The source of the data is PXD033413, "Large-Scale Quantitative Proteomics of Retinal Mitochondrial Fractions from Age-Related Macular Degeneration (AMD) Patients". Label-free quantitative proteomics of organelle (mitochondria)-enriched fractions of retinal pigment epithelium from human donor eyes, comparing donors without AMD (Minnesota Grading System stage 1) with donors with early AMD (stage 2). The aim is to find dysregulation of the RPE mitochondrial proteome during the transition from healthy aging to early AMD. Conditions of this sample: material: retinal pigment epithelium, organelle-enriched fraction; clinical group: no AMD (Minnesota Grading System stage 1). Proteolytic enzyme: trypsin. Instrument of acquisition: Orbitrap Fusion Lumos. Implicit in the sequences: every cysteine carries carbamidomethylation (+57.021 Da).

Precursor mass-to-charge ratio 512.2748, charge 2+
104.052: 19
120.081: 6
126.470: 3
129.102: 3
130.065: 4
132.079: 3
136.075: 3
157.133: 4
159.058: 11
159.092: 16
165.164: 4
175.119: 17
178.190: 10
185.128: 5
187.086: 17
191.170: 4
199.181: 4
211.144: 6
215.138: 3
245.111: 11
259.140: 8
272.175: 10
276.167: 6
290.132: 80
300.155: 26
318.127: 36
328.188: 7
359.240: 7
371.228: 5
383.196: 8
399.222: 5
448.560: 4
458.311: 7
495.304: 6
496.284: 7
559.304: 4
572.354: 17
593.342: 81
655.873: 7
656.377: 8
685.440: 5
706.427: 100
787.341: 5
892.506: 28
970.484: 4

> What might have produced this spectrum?
MWIGFLTR
Probability: 99%

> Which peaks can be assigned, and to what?
104.05	imm. M
120.08	imm. F
159.09	imm. W
175.12	y1
215.14	internal-LT
259.14	y2-NH3
276.17	y2
290.13	a2
318.13	b2
593.34	y5
706.43	y6
892.51	y7

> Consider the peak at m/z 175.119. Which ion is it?
At m/z 175.119: y1, corresponding to the last residue (R), charge 1+.

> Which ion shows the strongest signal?
The ion observed at m/z 706.427 is y6. It represents the last 6 residues (IGFLTR), charge 1+.